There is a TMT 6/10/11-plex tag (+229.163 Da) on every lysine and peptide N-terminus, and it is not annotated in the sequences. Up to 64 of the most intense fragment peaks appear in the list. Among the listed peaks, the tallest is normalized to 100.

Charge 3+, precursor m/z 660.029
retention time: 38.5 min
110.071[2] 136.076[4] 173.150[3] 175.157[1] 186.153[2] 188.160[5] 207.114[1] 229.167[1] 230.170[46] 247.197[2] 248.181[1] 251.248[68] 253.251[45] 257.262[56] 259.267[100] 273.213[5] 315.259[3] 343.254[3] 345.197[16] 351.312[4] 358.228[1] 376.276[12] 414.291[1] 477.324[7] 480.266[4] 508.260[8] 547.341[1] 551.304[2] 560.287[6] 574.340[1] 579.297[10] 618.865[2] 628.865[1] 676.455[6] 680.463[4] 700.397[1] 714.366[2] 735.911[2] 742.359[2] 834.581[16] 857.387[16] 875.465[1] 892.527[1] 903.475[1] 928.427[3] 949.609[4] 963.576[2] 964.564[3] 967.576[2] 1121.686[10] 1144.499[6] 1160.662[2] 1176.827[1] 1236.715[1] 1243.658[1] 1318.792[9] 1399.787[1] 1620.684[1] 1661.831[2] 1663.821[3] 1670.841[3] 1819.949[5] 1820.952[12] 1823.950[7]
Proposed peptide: DYAYDATDKTK
ID confidence: near certain, 99%
Competing matches: none in contention
PTMs: only the fixed ones | Elemental formula: C80[13C]12H143N16[15N]3O28 | Monoisotopic mass: 1977.0664 Da | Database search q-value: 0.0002 | Order not fixed by the main ion series: none
Peak assignments: y1 at 376.276, y2 at 477.324, y3 at 834.581, y4 at 949.609, y6 at 1121.686, y7 at 1236.715, y7^2 at 618.865, y8 at 1399.787, y8^2 at 700.397, y9^2 at 735.911, b1 at 345.197, b2 at 508.260, b3 at 579.297, b4 at 742.359, b5 at 857.387, b6 at 928.427, b8 at 1144.499, a2 at 480.266, a3 at 551.304, a4 at 714.366, internal TDK at 574.340, Y immonium at 136.076, intact tag at 230.170

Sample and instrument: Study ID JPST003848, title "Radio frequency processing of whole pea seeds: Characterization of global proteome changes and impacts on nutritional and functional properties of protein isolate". Species of origin: Lathyrus oleraceus subsp. oleraceus. Sample conditions: material: seed protein isolate. Enzyme used for proteolysis: trypsin. These spectra were measured on Q Exactive.